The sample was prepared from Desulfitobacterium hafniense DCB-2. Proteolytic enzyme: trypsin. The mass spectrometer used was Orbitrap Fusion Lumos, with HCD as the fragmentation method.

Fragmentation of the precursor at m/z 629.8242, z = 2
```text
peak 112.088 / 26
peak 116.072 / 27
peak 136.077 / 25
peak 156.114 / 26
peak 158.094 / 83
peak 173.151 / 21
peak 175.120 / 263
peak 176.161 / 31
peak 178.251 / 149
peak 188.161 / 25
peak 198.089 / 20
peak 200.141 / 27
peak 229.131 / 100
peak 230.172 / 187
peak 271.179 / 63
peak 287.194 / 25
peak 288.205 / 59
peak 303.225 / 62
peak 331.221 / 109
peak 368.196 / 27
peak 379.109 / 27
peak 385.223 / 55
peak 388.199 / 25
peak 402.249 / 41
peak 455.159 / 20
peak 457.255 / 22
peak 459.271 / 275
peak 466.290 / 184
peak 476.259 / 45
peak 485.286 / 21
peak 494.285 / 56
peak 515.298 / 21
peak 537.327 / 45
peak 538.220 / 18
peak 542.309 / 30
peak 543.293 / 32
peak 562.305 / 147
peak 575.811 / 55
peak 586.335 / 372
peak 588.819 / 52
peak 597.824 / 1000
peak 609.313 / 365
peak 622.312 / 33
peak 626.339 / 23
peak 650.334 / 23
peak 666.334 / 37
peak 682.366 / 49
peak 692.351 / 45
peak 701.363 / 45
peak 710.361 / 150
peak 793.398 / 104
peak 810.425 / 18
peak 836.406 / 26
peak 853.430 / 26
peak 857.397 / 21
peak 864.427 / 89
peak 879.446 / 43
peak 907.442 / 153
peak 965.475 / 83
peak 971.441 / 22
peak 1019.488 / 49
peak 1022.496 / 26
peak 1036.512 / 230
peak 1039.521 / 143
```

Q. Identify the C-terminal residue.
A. That is arginine (R).

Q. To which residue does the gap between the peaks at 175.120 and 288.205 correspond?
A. The gap is 113.085, which matches leucine or isoleucine (L/I), residue mass 113.084.

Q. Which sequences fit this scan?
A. [TMT6plex]-TYDTM[Oxidation]NLR
Match confidence: 99%

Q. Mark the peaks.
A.
ion	m/z
parent-CH4SO 2+	597.82
y5-CH4SO	586.34
b3	609.31
y1	175.12
tag ion	230.17
a2	466.29
b6-CH4SO	907.44
b4	710.36
b1	331.22
b5-CH4SO	793.40
y7-CH4SO	864.43
y1-NH3	158.09
y2-NH3	271.18
a1	303.23
y2	288.21
b2	494.29
y3-NH3	385.22
a4	682.37
y6-CH4SO	701.36
b4-H2O	692.35
y3	402.25
imm. R-NH3	112.09
imm. Y	136.08
y5	650.33
b6	971.44
b5	857.40
y4-CH4SO	485.29

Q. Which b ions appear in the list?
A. b1, b2, b3, b4, b5 and b6.